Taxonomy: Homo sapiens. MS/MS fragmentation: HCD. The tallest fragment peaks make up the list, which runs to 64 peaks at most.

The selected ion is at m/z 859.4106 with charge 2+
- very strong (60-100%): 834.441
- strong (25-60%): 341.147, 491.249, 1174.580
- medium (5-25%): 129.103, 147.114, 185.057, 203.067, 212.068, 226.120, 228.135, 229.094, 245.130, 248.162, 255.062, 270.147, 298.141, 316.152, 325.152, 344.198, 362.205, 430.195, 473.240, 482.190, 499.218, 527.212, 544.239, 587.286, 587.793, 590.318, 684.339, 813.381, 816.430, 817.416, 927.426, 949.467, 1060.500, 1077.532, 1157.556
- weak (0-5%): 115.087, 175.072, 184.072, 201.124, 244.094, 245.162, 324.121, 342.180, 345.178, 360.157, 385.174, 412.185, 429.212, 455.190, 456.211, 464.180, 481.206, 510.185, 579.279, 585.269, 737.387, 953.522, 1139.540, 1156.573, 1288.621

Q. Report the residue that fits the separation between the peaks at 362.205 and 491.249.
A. The interval measures 129.044 and matches glutamate (E), residue mass 129.043.

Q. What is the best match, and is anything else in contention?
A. DSLNNPQDPFVENTK [99%]

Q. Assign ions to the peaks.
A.
- y1-H2O, 129.103
- y1, 147.114
- a2, 175.072
- b2-H2O, 185.057
- int. SL, 201.124
- b2, 203.067
- int. PQ, 226.120
- int. LN, 228.135
- int. NN, 229.094
- int. QD, 244.094
- int. PF, 245.130
- y2, 248.162
- b3-H2O, 298.141
- b3, 316.152
- int. PQD, 341.147
- int. LNN, 342.180
- y3-H2O, 344.198
- y3-NH3, 345.178
- int. DPF, 360.157
- y3, 362.205
- b4-H2O, 412.185
- int. SLNN, 429.212
- b4, 430.195
- int. NPQD, 455.190
- y4-H2O, 473.240
- y4, 491.249
- b5-NH3, 527.212
- b5, 544.239
- y10-NH3^2, 579.279
- int. PQDPF, 585.269
- int. PFVEN, 587.286
- y10^2, 587.793
- y5, 590.318
- int. PQDPFV, 684.339
- y6, 737.387
- y7-H2O, 816.430
- y7-NH3, 817.416
- y7, 834.441
- y8, 949.467
- y9-NH3, 1060.500
- y9, 1077.532
- y10-H2O, 1156.573
- y10-NH3, 1157.556
- y10, 1174.580
- y11, 1288.621

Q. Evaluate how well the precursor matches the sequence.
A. The calculated m/z equals 859.4050; accordingly, the error equals +6.5 ppm.